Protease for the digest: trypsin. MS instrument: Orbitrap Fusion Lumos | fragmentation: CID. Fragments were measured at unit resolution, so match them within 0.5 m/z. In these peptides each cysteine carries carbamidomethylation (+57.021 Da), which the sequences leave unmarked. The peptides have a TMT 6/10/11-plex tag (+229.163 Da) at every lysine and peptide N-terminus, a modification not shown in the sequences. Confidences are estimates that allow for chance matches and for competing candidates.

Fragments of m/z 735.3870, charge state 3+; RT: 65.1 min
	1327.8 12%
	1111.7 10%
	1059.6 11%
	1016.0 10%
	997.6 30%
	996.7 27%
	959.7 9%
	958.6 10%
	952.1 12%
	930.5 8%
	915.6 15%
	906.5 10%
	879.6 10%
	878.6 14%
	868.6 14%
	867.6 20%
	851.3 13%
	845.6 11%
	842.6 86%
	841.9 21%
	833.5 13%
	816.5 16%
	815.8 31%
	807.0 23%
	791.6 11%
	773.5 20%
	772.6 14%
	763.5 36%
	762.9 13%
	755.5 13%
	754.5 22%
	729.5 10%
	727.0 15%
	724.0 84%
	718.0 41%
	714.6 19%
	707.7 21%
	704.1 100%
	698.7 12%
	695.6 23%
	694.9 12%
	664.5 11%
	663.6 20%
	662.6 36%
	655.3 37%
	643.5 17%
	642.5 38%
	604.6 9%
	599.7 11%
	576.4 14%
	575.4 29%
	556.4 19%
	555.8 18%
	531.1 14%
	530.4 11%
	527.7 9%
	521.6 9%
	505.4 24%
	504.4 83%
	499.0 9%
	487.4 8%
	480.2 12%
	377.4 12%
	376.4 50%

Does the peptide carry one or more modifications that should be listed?
No, nothing to report.

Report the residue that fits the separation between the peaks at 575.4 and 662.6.
Gap of 87.2 observed, consistent with residue mass 87.0 for serine (S).

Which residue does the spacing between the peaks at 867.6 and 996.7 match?
The distance between the peaks is 129.1, which fits the residue mass of glutamate (E), 129.0.

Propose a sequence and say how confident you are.
- PGEQILEGGSESESAQK: firm

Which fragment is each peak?
y1 at 376.4; y1 isotope at 377.4; y2-NH3 at 487.4; y2 at 504.4; y2 isotope at 505.4; b8 2+ at 527.7; y3 at 575.4; b10 2+ at 599.7; b11-H2O 2+ at 655.3; y4 at 662.6; y4 isotope at 663.6; b12 2+ at 707.7; b5 at 754.5; b5 isotope at 755.5; y5-H2O or y13-H2O 2+ at 773.5; y5 at 791.6; b14 2+ at 815.8; b15 2+ at 851.3; b6 at 867.6; b6 isotope at 868.6; y6 at 878.6; b7 at 996.7

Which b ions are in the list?
b5, b6, b7, b8, b10, b12, b14 and b15.

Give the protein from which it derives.
Transport and Golgi organization protein 1 homolog (MIA3, Q5JRA6), residues 545 to 561.

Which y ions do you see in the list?
y1, y2, y3, y4, y5 and y6.

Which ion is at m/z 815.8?
The peak at m/z 815.8 comes from b14 2+, that is, the first 14 residues (PGEQILEGGSESES), charge 2+.